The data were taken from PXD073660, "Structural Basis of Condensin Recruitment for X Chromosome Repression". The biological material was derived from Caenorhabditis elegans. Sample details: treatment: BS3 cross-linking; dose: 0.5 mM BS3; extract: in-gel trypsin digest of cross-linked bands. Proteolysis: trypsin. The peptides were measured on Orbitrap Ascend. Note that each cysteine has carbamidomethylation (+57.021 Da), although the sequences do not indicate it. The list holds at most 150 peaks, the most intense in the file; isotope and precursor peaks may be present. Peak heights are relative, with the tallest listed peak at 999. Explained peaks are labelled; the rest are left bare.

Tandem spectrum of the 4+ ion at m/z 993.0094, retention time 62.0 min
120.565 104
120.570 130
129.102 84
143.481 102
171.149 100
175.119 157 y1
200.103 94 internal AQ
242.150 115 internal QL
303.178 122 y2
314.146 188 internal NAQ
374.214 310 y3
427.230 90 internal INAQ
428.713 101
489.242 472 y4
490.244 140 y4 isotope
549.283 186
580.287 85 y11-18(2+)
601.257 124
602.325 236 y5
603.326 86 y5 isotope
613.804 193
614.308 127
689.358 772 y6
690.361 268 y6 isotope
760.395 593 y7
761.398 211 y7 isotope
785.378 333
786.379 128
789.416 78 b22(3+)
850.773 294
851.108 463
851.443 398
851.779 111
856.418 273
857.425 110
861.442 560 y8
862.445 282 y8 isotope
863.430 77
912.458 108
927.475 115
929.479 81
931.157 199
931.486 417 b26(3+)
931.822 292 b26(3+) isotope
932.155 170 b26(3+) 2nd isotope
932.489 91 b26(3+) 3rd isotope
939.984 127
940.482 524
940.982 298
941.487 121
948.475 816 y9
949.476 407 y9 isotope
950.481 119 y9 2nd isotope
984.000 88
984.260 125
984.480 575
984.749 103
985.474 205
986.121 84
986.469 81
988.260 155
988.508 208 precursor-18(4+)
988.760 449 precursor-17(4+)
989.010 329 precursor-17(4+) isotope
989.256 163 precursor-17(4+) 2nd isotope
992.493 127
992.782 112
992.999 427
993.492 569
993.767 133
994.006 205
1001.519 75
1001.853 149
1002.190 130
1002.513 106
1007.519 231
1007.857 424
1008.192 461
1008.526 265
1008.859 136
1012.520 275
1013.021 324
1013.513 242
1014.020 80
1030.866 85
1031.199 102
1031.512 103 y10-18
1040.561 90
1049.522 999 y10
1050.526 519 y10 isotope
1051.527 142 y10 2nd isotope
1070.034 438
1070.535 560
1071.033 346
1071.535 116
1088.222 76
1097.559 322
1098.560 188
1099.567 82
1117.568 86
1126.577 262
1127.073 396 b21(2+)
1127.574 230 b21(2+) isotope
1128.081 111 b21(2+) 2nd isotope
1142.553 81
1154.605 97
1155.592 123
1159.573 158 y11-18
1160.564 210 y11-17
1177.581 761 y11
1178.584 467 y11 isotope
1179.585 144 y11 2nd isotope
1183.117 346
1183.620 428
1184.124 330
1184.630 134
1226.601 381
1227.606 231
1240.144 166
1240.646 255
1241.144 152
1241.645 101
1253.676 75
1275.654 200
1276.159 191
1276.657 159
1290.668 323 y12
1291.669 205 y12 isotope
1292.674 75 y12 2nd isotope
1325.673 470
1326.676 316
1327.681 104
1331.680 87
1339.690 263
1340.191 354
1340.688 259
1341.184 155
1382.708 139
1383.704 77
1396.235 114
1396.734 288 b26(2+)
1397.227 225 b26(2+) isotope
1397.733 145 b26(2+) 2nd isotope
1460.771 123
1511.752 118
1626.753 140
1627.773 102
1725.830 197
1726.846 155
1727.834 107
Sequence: RSEADALAQLEVGEDVK(+43.01)GIDIINAQLQTSTASIDAQR (40%)
Neutral mass: 3968.008 Da